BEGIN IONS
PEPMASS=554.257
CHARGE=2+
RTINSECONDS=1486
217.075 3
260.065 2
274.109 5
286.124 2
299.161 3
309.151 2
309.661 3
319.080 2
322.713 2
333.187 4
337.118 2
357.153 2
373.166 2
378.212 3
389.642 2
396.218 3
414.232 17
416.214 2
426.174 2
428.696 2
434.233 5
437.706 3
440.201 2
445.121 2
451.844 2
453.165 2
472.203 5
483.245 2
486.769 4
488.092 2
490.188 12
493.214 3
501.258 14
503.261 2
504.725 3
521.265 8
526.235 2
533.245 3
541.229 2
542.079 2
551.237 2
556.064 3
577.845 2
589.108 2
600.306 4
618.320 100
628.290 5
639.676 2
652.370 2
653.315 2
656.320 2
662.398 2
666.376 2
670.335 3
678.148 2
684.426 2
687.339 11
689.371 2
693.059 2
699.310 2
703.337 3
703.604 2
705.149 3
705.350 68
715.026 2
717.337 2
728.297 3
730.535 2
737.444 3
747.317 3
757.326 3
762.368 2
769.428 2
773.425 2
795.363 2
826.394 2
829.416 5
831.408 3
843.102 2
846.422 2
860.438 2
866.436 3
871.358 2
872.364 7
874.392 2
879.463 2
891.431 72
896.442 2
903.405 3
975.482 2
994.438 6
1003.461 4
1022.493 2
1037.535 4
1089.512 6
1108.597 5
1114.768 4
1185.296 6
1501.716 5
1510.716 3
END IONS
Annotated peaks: 618.320 y5, 891.431 y7, 705.350 y6, 414.232 internal PSTK, 490.188 b4, 687.339 y6-H2O, 521.265 y4, 434.233 y3, 333.187 y2, 600.306 y5-H2O, 437.706 y7-NH3^2+, 217.075 b2, 903.405 b8, 309.661 y5^2+, 373.166 internal SPST, 503.261 y4-H2O, 416.214 y3-H2O, 874.392 y7-NH3
Top candidate: SEWSPSTKW
Probability: 99%
Competing matches: none in contention
Modifications: none | Chemical formula: C51H70N12O16 | Calculated monoisotopic mass: 1106.5033 Da | Intensity explained: 58% | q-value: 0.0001 | From protein: Interleukin-4 receptor subunit alpha (IL4R, P24394) | Location: 213-221 | Species: Homo sapiens | Measured neutral mass: 1106.499 Da

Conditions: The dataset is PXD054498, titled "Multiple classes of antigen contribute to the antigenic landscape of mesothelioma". The specimen is from Homo sapiens. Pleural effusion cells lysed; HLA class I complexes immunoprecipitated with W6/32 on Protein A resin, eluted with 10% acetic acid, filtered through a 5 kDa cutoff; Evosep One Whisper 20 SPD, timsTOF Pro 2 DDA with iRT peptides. Sample conditions: material: pleural effusion cells; clinical group: epithelioid malignant pleural mesothelioma; extract: HLA class I peptides (W6/32 immunoprecipitation). The workflow contained no protease digestion step. The instrument used was Bruker Daltonics timsTOF series.